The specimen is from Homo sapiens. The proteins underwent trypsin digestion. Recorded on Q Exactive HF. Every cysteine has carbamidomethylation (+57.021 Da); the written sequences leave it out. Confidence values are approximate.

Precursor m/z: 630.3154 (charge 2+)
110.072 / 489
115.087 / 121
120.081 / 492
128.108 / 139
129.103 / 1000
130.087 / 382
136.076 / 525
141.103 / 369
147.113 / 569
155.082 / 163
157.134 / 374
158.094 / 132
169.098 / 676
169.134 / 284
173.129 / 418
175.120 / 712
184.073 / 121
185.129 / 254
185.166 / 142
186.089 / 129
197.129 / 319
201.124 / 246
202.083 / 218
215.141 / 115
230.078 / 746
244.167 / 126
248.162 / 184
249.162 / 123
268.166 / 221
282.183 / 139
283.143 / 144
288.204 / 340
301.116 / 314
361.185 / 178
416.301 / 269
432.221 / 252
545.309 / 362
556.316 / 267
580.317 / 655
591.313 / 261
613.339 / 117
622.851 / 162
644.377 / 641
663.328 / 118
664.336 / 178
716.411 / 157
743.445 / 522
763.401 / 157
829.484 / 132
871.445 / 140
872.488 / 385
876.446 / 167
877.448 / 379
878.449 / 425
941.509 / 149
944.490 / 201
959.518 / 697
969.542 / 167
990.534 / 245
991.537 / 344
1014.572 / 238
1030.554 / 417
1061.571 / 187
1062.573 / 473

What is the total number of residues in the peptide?
Peptide length = 12 residues.

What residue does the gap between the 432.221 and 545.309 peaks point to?
Peak-to-peak difference 113.088; matches leucine or isoleucine (L/I), residue mass 113.084.

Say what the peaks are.
y1-NH3+ 158.094
y1+ 175.120
a2+ 202.083
b2+ 230.078
b3+ 301.116
y3+ 361.185
y4+ 432.221
y5+ 545.309
y6+ 644.377
y7+ 743.445
y8+ 872.488
y9-H2O+ 941.509
y9+ 959.518
y10+ 1030.554

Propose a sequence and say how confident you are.
NDASEVVLAGER
Match confidence: 0.99

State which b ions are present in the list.
b2 and b3.

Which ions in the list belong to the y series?
y1, y3, y4, y5, y6, y7, y8, y9 and y10.